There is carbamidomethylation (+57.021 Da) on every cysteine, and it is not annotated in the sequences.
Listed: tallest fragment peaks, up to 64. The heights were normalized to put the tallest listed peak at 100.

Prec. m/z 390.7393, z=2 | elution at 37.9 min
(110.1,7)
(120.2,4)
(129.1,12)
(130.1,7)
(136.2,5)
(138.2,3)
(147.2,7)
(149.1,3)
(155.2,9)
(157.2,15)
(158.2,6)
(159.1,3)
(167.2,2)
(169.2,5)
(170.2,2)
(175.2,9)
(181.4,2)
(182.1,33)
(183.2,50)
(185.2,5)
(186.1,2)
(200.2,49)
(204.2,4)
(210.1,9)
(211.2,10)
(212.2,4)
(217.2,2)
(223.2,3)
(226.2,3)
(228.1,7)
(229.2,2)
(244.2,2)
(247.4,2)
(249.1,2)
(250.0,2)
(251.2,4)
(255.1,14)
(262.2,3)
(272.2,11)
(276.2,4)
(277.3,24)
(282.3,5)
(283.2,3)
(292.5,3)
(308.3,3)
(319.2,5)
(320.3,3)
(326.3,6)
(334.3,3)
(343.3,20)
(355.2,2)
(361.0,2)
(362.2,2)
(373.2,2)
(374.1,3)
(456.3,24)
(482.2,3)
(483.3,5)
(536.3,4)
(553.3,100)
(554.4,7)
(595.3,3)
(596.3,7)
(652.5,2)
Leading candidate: QVPLAPR
Certainty: very high, 99%
Mods: none | Chemical formula: C35H61N11O9 | Mass error: -1.7 ppm | Explained intensity: 54% | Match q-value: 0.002
Labelled peaks:
175.2 y(1)
272.2 y(2)
343.3 y(3)
456.3 y(4)
553.3 y(5)
277.3 y(5) 2+
652.5 y(6)
228.1 b(2)
157.2 y(1)-H2O
255.1 y(2)-NH3
536.3 y(5)-NH3
210.1 b(2)-H2O
211.2 b(2)-NH3
308.3 b(3)-NH3
200.2 a(2)
554.4 y(5) 13C

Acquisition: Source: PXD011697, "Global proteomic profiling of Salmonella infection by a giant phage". Experimental condition: organism: Salmonella enterica serovar Typhimurium; material: cells; medium: M9CA medium with glucose. The proteins had been digested by trypsin. Measurements were performed with Orbitrap Fusion Lumos as the instrument. Fragments were measured at unit resolution, so match them within 0.5 m/z.